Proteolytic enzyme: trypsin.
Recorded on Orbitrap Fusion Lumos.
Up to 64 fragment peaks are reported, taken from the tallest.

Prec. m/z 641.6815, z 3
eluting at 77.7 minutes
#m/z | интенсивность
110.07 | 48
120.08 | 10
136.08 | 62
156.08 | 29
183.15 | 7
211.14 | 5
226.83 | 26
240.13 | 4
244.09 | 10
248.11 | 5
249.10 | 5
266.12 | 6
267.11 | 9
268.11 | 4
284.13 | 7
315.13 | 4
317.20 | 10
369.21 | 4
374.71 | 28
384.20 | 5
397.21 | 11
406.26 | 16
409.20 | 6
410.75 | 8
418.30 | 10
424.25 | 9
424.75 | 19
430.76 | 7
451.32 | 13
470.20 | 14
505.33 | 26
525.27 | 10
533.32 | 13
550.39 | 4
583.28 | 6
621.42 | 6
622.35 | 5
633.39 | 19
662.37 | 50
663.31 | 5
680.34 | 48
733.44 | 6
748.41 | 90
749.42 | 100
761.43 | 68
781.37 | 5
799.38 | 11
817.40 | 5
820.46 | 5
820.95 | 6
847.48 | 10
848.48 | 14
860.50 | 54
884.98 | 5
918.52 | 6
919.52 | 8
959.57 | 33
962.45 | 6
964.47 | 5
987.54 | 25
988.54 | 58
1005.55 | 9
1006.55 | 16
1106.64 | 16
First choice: [+304.2071]-IDEVVVFHPLGEQH
P(correct): 99%
Chemical formula: C82[13C]7H136N20[15N]2O25
Matched intensity: 46%
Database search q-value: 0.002
Measured neutral mass: 1922.023 Da
Peaks accounted for:
- 156.08: y1
- 284.13: y2
- 470.20: y4
- 583.28: y5
- 680.34: y6
- 817.40: y7
- 409.20: y7^2+
- 964.47: y8
- 418.30: b1
- 533.32: b2
- 662.37: b3
- 761.43: b4
- 860.50: b5
- 959.57: b6
- 1106.64: b7
- 622.35: b8^2+
- 266.12: y2-H2O
- 267.11: y2-NH3
- 663.31: y6-NH3
- 799.38: y7-H2O
- 505.33: a2
- 733.44: a4
- 183.15: int(PL-CO)
- 211.14: int(PL)
- 315.13: int(GEQ)
- 384.20: int(VFH)
- 397.21: int(PLGE)
- 525.27: int(PLGEQ)
- 110.07: imm. H
- 120.08: imm. F